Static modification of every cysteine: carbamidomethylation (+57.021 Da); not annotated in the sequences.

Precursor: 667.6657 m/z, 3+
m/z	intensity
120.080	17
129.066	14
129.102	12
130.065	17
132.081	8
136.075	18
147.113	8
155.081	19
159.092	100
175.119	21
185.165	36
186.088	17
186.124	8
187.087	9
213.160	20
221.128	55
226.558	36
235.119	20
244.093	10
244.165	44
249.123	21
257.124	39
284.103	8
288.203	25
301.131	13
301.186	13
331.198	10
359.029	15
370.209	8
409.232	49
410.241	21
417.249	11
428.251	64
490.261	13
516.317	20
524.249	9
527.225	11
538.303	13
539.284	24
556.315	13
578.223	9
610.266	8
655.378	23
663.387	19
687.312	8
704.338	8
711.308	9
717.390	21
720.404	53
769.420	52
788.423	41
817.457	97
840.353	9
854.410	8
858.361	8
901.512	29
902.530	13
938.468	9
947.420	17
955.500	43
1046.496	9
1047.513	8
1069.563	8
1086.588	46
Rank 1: AGQINGYAGDVWNVQPSPK
Estimated probability: 99%
Alternative assignments: n/a
PTMs: none; Molecular formula: C89H133N25O28; Error: +0.0 ppm; Backbone bonds with an ion: 13 of 18
Fragment ions: W immonium = 159.092, y4 = 428.251, y7 = 769.420, y2 = 244.165, y8 = 955.500, b3 = 257.124, y5-NH3 = 539.284, y6 = 655.378, y4-H2O = 410.241, Y immonium = 136.075, b10 = 947.420, b2 = 129.066, y5 = 556.315, y5-H2O = 538.303, y1-H2O = 129.102, y3 = 331.198, int. AGD = 244.093, y8-NH3 = 938.468, b11 = 1046.496, b6-NH3 = 524.249, y1 = 147.113, b7 = 704.338, b4 = 370.209, b7-NH3 = 687.312
Further peaks fit a co-eluting peptide: VLDPHYETTEPGFVELR/3 at m/z 668.00, with y1 = 175.119, b2 = 213.160, y2 = 288.203, y3 = 417.249, y4 = 516.317, y5 = 663.387, y6 = 720.404, y7 = 817.457, b7 = 854.410

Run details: Species sampled: Fomitopsis pinicola. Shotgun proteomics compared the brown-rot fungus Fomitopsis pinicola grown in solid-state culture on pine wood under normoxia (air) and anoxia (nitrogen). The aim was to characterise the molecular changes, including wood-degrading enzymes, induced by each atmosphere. Proteins were proteolysed with trypsin. The mass spectrometer used for acquisition was Orbitrap Exploris 480.